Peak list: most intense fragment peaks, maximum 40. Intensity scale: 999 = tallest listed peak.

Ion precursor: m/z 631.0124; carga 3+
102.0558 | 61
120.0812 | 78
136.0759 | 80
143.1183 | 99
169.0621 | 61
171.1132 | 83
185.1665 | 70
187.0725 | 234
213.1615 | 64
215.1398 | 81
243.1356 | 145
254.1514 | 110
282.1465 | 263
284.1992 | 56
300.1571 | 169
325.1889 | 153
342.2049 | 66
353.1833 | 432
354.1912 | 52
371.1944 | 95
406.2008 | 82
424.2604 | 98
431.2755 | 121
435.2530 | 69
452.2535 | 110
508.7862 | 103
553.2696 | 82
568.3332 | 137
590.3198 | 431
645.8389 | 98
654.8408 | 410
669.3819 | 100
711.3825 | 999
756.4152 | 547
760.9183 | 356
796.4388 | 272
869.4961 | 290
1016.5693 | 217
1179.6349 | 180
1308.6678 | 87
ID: EGLAVLEYFISTHGARK [confident, 99%]
Molecular formula: C86H135N23O25
Monoisotopic mass: 1889.9999 Da
Share of listed intensity explained: 94%
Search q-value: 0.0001
Source protein: DNA-directed RNA polymerase subunit beta' (rpoC, A0A1M6LZ86)
Observed mass: 1890.015 Da
Order not shown by the fragments: E1-G2, G14-K17
Assigned peaks:
- y12++, 711.3825
- y7, 756.4152
- b4-H2O, 353.1833
- y10++, 590.3198
- y11++, 654.8408
- y13++, 760.9183
- y8, 869.4961
- y14++, 796.4388
- b3-H2O, 282.1465
- b2, 187.0725
- y9, 1016.5693
- y10, 1179.6349
- b3, 300.1571
- int(LE), 243.1356
- y5, 568.3332
- y4, 431.2755
- b5-H2O, 452.2535
- y9++, 508.7862
- y6, 669.3819
- int(GL-CO), 143.1183
- y11-H2O++, 645.8389
- b4, 371.1944
- y11, 1308.6678
- int(GL), 171.1132
- int(LEY), 406.2008
- int(LEYF), 553.2696
- int(LE-CO), 215.1398
- imm(Y), 136.0759
- imm(F), 120.0812
- int(VL-CO), 185.1665
- y8++, 435.2530
- int(VLE), 342.2049
- int(VL), 213.1615
- a1, 102.0558
- b2-H2O, 169.0621
- int(LAV), 284.1992

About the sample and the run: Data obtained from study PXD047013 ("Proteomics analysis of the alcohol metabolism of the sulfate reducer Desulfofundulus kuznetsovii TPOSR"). The material is from Desulfofundulus sp. TPOSR. Recorded for this sample: strain: TPOSR (DSM 110707); genome: GCF_011393055.1; material: cells; treatment: lactate (20 mM) as electron donor; time: mid-exponential phase. Digestion: trypsin. Fragment spectra were generated by HCD and measured on Orbitrap Exploris 480.